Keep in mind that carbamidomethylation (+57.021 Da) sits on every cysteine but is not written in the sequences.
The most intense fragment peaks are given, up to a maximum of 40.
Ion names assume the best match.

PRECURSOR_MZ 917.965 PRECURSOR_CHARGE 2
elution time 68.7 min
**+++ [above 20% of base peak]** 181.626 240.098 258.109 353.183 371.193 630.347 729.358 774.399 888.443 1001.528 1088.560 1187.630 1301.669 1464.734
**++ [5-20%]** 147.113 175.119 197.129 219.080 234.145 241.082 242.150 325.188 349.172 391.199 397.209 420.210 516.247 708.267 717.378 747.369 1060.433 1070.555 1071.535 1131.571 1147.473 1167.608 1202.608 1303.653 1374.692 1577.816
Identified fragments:
  1088.560 y11
  258.109 b2
  630.347 y6
  888.443 y9
  1464.734 y14
  1187.630 y12
  353.183 b3-18
  1301.669 y13
  240.098 b2-18
  371.193 b3
  1001.528 y10
  729.358 b6-18
  774.399 y8
  391.199 int(IYN)
  234.145 y2
  397.209 int(PLAD)
  242.150 int(QI)
  349.172 y3
  717.378 y7
  420.210 y4
  747.369 b6
  147.113 y1
  1071.535 y11-17
  1577.816 y15
  241.082 b2-17
  516.247 b4-18
  1070.555 y11-18
Plausible peptides:
#1 EQIYNVSINGSPLADSK, probability 0.99
PTMs: none; Calculated monoisotopic mass: 1833.9109 Da; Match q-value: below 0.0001; From protein: Borealin (Cdca8, A0A8C2LQF1); Location: 207-223; Residues whose order the peaks leave open: E1-Q2, P12-L13

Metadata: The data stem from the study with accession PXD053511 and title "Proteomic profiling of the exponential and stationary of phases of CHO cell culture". This sample is of Cricetulus griseus origin. A non-antibody-producing CHO-K1GS cell line was grown in shake flasks to compare the proteome of exponential and stationary growth phases. Cells were harvested at 96 h (exponential, n = 4 flasks) and at 168 h (stationary, n = 4 flasks) after seeding. The sample: strain: CHO-K1GS (non-antibody producing); material: cell pellet; medium: CD FortiCHO with 4 mM L-glutamine; treatment: cycloheximide before harvest; dose: 100 µg/ml for 5 min; time: 96 h (exponential phase). The proteins underwent trypsin digestion. Recorded with HCD fragmentation (instrument: Orbitrap Eclipse).